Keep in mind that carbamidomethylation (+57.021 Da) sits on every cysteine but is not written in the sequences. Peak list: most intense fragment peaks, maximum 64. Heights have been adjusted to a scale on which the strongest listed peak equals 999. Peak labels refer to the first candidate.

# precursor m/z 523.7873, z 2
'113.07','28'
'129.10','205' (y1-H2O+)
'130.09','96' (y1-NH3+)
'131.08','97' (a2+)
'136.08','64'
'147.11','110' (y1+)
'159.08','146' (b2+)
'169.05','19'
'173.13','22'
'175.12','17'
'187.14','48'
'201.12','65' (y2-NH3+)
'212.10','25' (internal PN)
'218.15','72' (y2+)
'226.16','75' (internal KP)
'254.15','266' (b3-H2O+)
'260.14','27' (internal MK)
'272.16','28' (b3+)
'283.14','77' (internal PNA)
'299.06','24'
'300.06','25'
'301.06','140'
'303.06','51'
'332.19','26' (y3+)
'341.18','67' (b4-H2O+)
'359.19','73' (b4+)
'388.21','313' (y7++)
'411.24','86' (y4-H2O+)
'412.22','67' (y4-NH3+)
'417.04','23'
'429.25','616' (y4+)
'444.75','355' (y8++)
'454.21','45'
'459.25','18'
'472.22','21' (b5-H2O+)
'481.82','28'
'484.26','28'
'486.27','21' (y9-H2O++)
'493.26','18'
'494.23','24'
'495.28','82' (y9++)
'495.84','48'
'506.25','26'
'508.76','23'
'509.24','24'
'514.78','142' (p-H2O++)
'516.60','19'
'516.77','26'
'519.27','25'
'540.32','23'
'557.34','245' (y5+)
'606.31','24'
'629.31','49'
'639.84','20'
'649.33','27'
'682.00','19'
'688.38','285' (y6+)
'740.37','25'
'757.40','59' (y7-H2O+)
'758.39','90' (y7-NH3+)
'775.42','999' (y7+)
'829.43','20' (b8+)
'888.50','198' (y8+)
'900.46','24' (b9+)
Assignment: GTISMKPNAK 0.99
Calculated monoisotopic mass: 1045.5590 Da | Cleavages seen: 9 of 9 | Source protein: Protein arginine N-methyltransferase 8 (PRMT8, Q9NR22) | Residues: 356-365 | Protein's organism: Homo sapiens | Observed mass: 1045.560 Da

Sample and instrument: This sample is of Homo sapiens origin. Acquired with HCD fragmentation.